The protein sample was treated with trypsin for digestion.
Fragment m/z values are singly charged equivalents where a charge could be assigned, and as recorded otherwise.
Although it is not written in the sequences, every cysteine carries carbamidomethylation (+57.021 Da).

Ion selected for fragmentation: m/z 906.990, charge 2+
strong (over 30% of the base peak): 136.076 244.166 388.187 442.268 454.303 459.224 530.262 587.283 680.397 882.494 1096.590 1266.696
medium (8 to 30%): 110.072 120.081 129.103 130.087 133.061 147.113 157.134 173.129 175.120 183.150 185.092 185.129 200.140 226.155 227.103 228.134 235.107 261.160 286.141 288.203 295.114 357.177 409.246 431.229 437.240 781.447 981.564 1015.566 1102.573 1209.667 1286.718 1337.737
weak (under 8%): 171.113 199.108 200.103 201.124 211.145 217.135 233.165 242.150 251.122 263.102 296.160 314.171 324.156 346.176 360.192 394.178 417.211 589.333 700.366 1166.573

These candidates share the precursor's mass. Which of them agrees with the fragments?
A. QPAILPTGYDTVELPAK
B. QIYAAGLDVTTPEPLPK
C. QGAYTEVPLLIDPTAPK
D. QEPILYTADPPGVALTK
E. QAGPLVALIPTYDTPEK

B, sequence QIYAAGLDVTTPEPLPK. Matching b and y ions: 1 for A, 12 for B, 2 for C, 1 for D and 2 for E.

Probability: 0.99
Fragment assignments:
388.187  b3-NH3
459.224  b4-NH3
136.076  imm. Y
244.166  y2
680.397  y6
587.283  b6-NH3
454.303  y4
530.262  b5-NH3
1096.590  y10
1266.696  y12
882.494  y8
781.447  y7
437.240  PEPL internal
147.113  y1
981.564  y9
129.103  y1-H2O
235.107  YA internal
227.103  PE internal
357.177  AGLD internal
226.155  y2-H2O
1337.737  y13
130.087  y1-NH3
173.129  VT-CO internal
1209.667  y11
183.150  PL-CO internal
286.141  GLD internal
211.145  PL internal
324.156  PEP internal
242.150  b2
201.124  VT internal
199.108  TP internal
171.113  GL internal
200.103  AAG internal
700.366  b7-NH3